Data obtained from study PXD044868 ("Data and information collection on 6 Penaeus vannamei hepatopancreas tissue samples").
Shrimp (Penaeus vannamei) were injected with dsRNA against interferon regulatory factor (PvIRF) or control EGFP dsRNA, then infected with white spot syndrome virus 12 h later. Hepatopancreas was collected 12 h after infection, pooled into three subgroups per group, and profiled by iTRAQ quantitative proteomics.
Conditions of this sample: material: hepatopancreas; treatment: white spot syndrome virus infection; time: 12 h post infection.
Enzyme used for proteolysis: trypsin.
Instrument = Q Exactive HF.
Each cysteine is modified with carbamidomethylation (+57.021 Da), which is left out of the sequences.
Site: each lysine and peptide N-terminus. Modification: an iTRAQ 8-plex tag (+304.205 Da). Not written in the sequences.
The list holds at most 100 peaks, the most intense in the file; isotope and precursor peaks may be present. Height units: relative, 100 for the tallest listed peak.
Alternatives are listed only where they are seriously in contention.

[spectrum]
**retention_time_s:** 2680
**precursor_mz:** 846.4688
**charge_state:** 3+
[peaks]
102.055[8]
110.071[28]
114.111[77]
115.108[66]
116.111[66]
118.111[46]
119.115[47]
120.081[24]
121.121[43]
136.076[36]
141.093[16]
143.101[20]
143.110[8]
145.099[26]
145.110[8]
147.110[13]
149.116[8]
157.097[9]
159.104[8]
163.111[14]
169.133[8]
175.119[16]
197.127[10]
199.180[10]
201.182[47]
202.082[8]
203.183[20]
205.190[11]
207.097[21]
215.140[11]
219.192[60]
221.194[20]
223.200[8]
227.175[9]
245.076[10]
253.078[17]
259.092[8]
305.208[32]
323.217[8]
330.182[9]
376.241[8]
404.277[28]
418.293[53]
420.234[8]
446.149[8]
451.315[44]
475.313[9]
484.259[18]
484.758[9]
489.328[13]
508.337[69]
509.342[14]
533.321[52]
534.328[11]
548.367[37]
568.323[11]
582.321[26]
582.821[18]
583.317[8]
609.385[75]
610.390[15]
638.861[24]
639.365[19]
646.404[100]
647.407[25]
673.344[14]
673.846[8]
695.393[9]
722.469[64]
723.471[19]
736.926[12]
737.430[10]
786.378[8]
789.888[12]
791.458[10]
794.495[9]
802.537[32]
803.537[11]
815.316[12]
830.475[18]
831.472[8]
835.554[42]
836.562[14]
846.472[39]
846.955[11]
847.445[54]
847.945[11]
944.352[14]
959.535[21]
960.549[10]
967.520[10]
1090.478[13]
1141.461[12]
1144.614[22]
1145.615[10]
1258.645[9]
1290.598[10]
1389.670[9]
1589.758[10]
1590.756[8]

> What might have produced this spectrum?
{"IDLPSEGQNSDEIIITGK": "very high, 99%"}

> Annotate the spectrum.
102.055: imm(E), 114.111: tag reporter, 115.108: tag reporter, 116.111: tag reporter, 118.111: tag reporter, 119.115: tag reporter, 121.121: tag reporter, 305.208: whole tag, 418.293: b1, 446.149: int. NSDE, 451.315: y1, 508.337: y2, 509.342: y2 13C, 533.321: b2, 534.328: b2 13C, 609.385: y3, 610.390: y3 13C, 646.404: b3, 647.407: b3 13C, 722.469: y4, 723.471: y4 13C, 830.475: b5, 831.472: b5 13C, 835.554: y5, 836.562: y5 13C, 959.535: b6, 1144.614: b8, 1145.615: b8 13C, 1258.645: b9, 1589.758: b12, 1590.756: b12 13C

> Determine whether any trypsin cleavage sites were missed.
None.

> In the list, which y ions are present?
y1, y2, y3, y4 and y5.

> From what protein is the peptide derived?
Vigilin (C7M84_016642, A0A3R7PAP7), residues 625 to 642; the same sequence is also encoded elsewhere (other genes: 1).

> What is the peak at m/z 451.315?
You are looking at y1 at m/z 451.315, which corresponds to the last residue (K), charge 1+.